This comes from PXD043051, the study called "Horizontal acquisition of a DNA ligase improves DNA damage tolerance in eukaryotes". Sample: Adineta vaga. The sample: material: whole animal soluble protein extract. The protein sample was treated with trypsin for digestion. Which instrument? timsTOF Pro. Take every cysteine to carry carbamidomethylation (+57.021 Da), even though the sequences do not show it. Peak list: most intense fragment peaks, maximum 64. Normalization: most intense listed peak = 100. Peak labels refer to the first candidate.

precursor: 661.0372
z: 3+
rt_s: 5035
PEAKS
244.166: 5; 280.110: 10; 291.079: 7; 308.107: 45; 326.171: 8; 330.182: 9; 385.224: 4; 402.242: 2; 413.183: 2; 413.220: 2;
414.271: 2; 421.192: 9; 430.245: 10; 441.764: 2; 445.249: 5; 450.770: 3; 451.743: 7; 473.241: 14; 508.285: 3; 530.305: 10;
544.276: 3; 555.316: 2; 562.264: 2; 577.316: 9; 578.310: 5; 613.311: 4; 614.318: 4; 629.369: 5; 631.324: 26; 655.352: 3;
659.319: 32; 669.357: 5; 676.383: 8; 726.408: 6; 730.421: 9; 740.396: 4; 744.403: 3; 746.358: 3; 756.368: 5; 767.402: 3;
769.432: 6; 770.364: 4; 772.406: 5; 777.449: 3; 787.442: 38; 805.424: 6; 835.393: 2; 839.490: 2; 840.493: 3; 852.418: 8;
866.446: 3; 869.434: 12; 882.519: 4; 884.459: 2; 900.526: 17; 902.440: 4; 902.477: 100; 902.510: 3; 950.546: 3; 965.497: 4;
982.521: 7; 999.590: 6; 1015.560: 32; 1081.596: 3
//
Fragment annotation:
787.442: y7
900.526: y8
869.434: b8
530.305: y4
730.421: y6
852.418: b8-17
982.521: b9
769.432: y7-18
999.590: y9
629.369: y5
669.357: b6
740.396: b7
965.497: b9-17
882.519: y8-18
385.224: y3-17
450.770: y8^2
1081.596: b10
441.764: y8-18^2
402.242: y3
555.316: b5
Proposed peptide: LVDNLNAEIVLGTVQNIR
Est. probability: 0.99
PTMs: none; Calculated monoisotopic mass: 1980.1004 Da; Precursor mass error: -5.4 ppm; Cleavages seen: 11 of 17; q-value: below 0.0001; Order taken from the database: L1-L5, N16-R18
Likely co-fragmented peptide: FCIPEVFWPK (2+), giving y2 244.166, b2 308.107, b3 421.192, y3 430.245, y4 577.316, y5 676.383, b6 746.358, y6 805.424, y7 902.477, y8 1015.560